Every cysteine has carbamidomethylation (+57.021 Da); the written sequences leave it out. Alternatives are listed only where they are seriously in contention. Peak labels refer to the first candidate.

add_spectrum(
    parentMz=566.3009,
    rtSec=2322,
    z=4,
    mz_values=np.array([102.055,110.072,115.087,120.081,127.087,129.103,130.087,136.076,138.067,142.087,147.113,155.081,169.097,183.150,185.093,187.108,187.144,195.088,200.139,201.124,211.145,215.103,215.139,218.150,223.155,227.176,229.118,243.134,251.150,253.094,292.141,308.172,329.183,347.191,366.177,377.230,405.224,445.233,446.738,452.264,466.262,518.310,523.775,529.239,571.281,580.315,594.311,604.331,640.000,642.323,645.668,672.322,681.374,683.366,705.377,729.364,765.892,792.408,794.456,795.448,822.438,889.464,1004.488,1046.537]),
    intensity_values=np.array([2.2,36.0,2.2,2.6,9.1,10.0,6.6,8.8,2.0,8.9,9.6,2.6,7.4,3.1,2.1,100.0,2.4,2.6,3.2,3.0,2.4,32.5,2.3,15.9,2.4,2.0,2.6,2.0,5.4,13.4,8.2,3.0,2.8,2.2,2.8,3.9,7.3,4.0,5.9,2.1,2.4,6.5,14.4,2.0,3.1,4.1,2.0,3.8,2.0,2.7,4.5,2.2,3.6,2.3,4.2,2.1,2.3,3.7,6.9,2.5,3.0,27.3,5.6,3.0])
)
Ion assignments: y1 +K 147.113, y2 +A 218.150, y3 +E 347.191, y6 +GSL 604.331, y7 +T 705.377, y8 +S 792.408, y9 +P 889.464, y9^2 445.233, y10 +D 1004.488, y11^2 +H 571.281, y14^2 +IYL 765.892, y15^2 +L 822.438, y16^3 +H 594.311, y18^3 +PG 645.668, y19^3 +L 683.366, b2 +DV 215.103, y1-H2O 129.103, y1-NH3 130.087, y2-H2O 200.139, y2-NH3 201.124, y3-H2O 329.183, a2 187.108, int. PG-CO 127.087, int. PG 155.081, int. LP-CO 183.150, int. PS 185.093, int. GH 195.088, int. LP 211.145, int. LE-CO 215.139, int. HL-CO 223.155, int. LI 227.176, int. LE 243.134, int. HL 251.150, int. HD 253.094, int. PGH 292.141, int. GHL 308.172, int. LHD 366.177, int. LPGH 405.224, int. PGHLI 518.310, int. YLHD 529.239, int. PGHLIY 681.374, Imm-E 102.055, Imm-H 110.072, Imm-Y 136.076
Interpretation: DVLPGHLIYLHDPSTGSLEAK 99%
Bonds covered: 14 of 20
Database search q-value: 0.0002
Species: Salmo salar

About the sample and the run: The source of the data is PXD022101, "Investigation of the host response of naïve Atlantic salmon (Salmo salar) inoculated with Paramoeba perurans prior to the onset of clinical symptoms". Taxon: Salmo salar. Conditions of this sample: material: blood serum. The proteins had been digested by trypsin. Acquisition details: instrument Q Exactive, fragmentation HCD.